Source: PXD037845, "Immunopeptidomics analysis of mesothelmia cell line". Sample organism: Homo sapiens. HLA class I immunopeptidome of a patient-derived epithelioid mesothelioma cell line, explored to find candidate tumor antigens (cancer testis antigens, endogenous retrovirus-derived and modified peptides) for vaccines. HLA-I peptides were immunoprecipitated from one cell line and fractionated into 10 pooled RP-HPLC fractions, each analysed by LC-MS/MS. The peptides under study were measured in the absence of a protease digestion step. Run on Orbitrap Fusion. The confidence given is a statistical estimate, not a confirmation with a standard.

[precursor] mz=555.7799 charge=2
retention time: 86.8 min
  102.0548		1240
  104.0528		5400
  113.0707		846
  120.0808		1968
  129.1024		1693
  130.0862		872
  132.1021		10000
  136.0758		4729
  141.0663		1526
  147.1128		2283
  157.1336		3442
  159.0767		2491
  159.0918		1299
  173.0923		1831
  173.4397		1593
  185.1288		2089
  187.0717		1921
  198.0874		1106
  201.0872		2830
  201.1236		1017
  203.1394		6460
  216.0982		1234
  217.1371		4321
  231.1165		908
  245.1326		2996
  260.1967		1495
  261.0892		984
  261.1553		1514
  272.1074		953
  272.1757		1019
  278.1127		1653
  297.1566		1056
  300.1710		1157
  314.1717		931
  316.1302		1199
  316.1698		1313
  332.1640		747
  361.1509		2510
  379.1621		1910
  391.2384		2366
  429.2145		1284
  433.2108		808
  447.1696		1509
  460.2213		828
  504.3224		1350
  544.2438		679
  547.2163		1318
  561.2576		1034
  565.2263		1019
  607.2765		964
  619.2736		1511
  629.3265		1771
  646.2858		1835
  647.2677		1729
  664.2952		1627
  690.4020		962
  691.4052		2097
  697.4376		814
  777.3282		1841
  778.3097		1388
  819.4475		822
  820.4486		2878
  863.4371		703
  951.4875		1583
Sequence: GEYNTVMLAI (confidence 99%)
Mass error: +2.3 ppm; Bonds covered: 5 of 9; Protein match: Thioredoxin reductase 1, cytoplasmic (TXNRD1, Q16881); Residues: 432-441; Taxon: Homo sapiens
Fragment matches: imm. E 102.0548, imm. M 104.0528, y1 132.1021, imm. Y 136.0758, a2 159.0767, y2-18 185.1288, b2 187.0717, y2 203.1394, int(MLA) 316.1698, int(TVM) 332.1640, int(YNT-18) 361.1509, int(YNT) 379.1621, b5-18 547.2163, b5 565.2263, b6-18 646.2858, b6-17 647.2677, b6 664.2952, b7-18 777.3282, b7-17 778.3097
Likely interfering peptide: GTMEWIMIK/2 at m/z 554.78, with y1 147.1128, y2 260.1967, y3 391.2384, y4 504.3224, y5 690.4020, y6 819.4475